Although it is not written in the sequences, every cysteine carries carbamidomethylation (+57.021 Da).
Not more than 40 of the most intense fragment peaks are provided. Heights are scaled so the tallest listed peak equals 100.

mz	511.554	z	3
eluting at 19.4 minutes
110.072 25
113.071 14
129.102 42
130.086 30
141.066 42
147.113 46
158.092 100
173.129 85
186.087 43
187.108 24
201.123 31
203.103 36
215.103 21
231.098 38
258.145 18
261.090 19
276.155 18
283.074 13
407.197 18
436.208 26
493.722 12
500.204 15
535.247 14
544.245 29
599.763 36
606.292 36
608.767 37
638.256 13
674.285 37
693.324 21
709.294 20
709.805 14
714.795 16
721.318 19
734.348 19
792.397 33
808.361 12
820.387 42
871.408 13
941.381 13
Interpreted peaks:
mz,ion
147.113,y1 +K
276.155,y2 +E
407.197,y3 +M
606.292,y5 +AQ
734.348,y6 +Q
871.408,y7 +H
436.208,y7^2
493.722,y8^2 +D
544.245,y9^2 +T
608.767,y10^2 +E
674.285,y11^2 +M
709.805,y12^2 +A
186.087,b2 +NA
129.102,y1-H2O
130.086,y1-NH3
258.145,y2-H2O
599.763,y10-H2O^2
158.092,a2
203.103,internal ET-CO
231.098,internal ET
261.090,internal ME
110.072,imm H
Sequence: NAMETDHQAQMEK
How sure: 0.99
Modified residues: none; Monoisotopic mass: 1531.6395 Da; Bonds covered: 11 of 12; Protein match: Uncharacterized protein (GL50803_0013584, A8BYL1); Species: Giardia intestinalis; Order not shown by the fragments: A9-Q10

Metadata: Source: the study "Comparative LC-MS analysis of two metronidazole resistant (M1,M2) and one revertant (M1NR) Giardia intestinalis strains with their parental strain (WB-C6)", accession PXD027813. The biological material was derived from Giardia lamblia ATCC 50803. Sample conditions: material: trophozoite cells; medium: TYI-S-33; strain: WB-C6; genotype: parental, metronidazole sensitive. Peptides were generated by digestion with trypsin. Note that the data were acquired on Q Exactive Plus with HCD fragmentation.